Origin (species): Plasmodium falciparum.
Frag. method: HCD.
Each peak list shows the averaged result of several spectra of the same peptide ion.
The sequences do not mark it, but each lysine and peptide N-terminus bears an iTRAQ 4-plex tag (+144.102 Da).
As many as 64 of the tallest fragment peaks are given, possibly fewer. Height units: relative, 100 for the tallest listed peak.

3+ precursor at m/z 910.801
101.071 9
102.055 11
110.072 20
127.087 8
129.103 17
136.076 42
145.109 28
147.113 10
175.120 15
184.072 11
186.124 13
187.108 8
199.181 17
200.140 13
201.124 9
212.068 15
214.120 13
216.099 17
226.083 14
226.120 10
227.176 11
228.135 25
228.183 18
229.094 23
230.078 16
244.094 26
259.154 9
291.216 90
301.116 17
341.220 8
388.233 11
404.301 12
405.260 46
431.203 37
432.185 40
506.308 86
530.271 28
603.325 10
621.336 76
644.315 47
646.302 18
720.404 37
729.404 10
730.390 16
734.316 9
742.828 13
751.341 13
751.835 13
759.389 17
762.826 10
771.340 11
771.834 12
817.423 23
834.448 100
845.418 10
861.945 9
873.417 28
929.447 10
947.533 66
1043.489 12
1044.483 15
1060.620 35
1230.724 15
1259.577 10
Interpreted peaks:
  291.216 y1 +K
  405.260 y2 +N
  506.308 y3 +T
  621.336 y4 +D
  720.404 y5 +V
  834.448 y6 +N
  947.533 y7 +I
  1060.620 y8 +L
  1230.724 y10 +GL
  259.154 b1 +N
  431.203 b3 +GD
  530.271 b4 +V
  644.315 b5 +N
  388.233 y2-17
  603.325 y4-18
  817.423 y6-17
  186.124 int VN-28
  199.181 int LL-28
  200.140 int NL-28
  214.120 int VN
  216.099 int NT
  226.083 int NE-18
  227.176 int LL
  228.135 int NL
  229.094 int NN
  244.094 int NE
  301.116 int NEG
  341.220 int LIN
  102.055 immonium E
  145.109 whole tag
Proposed peptides:
  NGDVNLNGNTNNEGLLINVDTNK (prob. 99%)
Modifications: only the fixed ones | Chemical formula: C107[13C]6H188N34[15N]2O42 | Calculated monoisotopic mass: 2729.3824 Da | Cleavages seen: 13 of 22